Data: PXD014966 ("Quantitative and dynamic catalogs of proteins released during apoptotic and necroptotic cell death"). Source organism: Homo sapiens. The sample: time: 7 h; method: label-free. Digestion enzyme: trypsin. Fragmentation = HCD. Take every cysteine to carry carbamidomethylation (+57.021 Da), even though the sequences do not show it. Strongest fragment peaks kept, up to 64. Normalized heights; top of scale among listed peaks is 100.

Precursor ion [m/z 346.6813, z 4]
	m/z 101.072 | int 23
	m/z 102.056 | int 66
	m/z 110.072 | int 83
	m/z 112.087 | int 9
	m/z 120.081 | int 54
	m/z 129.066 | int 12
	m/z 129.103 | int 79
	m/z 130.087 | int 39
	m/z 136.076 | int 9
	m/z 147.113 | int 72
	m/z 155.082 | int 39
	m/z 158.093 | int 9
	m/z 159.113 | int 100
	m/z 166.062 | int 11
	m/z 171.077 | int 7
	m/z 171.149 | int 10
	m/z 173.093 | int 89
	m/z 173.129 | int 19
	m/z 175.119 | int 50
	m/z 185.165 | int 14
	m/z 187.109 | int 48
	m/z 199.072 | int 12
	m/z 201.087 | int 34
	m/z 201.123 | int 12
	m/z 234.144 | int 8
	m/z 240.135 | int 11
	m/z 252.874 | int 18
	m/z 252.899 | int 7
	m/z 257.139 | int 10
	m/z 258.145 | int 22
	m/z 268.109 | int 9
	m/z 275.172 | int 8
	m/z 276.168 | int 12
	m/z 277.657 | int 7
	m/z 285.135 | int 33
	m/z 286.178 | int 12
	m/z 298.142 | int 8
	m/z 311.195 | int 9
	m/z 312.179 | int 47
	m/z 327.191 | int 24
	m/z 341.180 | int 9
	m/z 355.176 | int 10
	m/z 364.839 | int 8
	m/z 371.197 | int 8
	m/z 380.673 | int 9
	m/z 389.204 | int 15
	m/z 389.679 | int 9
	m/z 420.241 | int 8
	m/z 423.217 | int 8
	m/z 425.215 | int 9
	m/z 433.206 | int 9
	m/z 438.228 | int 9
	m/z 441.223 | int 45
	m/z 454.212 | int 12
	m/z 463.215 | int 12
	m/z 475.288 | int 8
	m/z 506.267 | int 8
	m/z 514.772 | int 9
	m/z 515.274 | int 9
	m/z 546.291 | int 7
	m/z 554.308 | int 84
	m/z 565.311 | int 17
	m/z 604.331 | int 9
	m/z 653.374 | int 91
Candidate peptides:
1) TPNFPSSVLFM[Oxidation]K (confidence 90%)
Modifications: oxidation on M11 | Chemical formula: C64H98N14O18S | Monoisotopic mass: 1382.6904 Da | Precursor mass error: +4.1 ppm | Intensity explained: 32% | Cleavages seen: 4 of 11 | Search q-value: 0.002 | Protein match: Myoferlin (MYOF, Q9NZM1) | Organism: Homo sapiens | Neutral mass: 1382.696 Da | Residues the ladder does not order: T1-S7, F10-M11
Matched peaks: 120.081 -> imm. F | 129.103 -> y1-H2O | 130.087 -> y1-NH3 | 147.113 -> y1 | 277.657 -> y4++ | 327.191 -> y5++ | 371.197 -> PSSV internal | 441.223 -> y3 | 554.308 -> y4 | 653.374 -> y5